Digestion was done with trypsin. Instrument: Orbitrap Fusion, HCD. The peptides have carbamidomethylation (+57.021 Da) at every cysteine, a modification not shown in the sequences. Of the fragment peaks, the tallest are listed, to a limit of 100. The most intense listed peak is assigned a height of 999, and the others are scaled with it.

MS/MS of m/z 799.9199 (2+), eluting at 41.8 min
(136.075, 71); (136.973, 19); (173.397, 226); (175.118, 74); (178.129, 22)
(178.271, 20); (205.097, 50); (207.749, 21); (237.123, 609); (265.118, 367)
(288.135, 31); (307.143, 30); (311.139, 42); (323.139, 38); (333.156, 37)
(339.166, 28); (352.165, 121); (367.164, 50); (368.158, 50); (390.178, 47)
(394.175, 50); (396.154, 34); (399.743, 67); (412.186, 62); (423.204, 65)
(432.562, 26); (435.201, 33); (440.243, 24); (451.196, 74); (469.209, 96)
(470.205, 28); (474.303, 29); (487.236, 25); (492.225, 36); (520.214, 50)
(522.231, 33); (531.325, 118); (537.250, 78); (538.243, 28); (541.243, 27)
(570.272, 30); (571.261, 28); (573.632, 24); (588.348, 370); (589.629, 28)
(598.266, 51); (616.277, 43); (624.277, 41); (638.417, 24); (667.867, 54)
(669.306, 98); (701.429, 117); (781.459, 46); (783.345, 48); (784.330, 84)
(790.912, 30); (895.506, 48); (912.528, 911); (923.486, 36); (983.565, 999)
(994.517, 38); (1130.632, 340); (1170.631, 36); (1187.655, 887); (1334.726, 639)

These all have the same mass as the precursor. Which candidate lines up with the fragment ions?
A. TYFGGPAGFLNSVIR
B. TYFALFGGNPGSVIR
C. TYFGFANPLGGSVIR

Option C. Per candidate, the matched b and y ions number 11 for A, 8 for B and 16 for C.

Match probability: 99%
Assigned peaks:
| m/z | ion |
|---|---|
| 136.075 | imm. Y |
| 175.118 | y1+ |
| 205.097 | int FG |
| 237.123 | a2+ |
| 265.118 | b2+ |
| 311.139 | int YF |
| 333.156 | int FAN |
| 352.165 | int FGF |
| 368.158 | int YFG |
| 390.178 | int GFAN |
| 394.175 | b3-H2O+ |
| 399.743 | y8++ |
| 412.186 | b3+ |
| 423.204 | int FGFA |
| 451.196 | b4-H2O+ |
| 469.209 | b4+ |
| 474.303 | y4+ |
| 531.325 | y5+ |
| 588.348 | y6+ |
| 598.266 | b5-H2O+ |
| 616.277 | b5+ |
| 667.867 | y13++ |
| 669.306 | b6-H2O+ |
| 701.429 | y7+ |
| 781.459 | y8-NH3+ |
| 783.345 | b7-H2O+ |
| 784.330 | b7-NH3+ |
| 790.912 | precursor-H2O++ |
| 895.506 | y9-NH3+ |
| 912.528 | y9+ |
| 983.565 | y10+ |
| 1130.632 | y11+ |
| 1170.631 | y12-NH3+ |
| 1187.655 | y12+ |
| 1334.726 | y13+ |